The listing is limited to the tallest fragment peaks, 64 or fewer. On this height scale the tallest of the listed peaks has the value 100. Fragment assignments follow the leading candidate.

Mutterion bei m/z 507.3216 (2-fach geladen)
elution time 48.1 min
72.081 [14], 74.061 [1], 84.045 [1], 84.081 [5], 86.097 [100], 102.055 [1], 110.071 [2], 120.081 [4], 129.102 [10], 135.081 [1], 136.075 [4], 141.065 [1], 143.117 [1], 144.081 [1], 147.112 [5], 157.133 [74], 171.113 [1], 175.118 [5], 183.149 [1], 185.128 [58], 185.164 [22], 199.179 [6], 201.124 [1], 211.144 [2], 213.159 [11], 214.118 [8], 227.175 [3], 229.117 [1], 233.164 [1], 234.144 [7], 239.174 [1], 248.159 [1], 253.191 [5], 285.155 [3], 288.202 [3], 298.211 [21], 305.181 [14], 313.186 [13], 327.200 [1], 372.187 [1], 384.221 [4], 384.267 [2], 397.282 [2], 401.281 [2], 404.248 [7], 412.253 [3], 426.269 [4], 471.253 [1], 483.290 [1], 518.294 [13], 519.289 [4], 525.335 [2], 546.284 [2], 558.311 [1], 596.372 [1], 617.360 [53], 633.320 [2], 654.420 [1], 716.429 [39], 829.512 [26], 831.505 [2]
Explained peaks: 147.112 = y1 +K; 234.144 = y2 +S; 305.181 = y3 +A; 404.248 = y4 +V; 518.294 = y5 +N; 617.360 = y6 +V; 716.429 = y7 +V; 829.512 = y8 +L; 185.128 = b2 +AL; 298.211 = b3 +L; 397.282 = b4 +V; 129.102 = y1-H2O; 157.133 = a2; 143.117 = internal VA-CO; 171.113 = internal VA; 185.164 = internal LV-CO; 199.179 = internal LL-CO; 213.159 = internal LV; 214.118 = internal VN; 227.175 = internal LL; 285.155 = internal NVA; 313.186 = internal VVN; 372.187 = internal NVAS; 384.221 = internal VNVA; 412.253 = internal VVNV; 426.269 = internal LVVN; 72.081 = imm V; 84.081 = imm K-NH3; 86.097 = imm L/I
Top hit: ALLVVNVASK - 0.99
Modified residues: none
Molecular formula: C46H84N12O13
Precursor error: +0.6 ppm
Share of listed intensity explained: 90%
Cleavages seen: 8 of 9
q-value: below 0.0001
Organism: Amycolatopsis mediterranei
Precursor neutral mass: 1012.629 Da
Order taken from the database: A1-L2

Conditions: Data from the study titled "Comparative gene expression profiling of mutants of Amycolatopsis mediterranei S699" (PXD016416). The material is from Amycolatopsis mediterranei S699. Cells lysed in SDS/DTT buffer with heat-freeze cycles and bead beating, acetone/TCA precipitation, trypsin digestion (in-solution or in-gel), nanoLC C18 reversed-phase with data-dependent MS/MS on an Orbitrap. Protein digestion was performed with trypsin. Acquired on Q Exactive.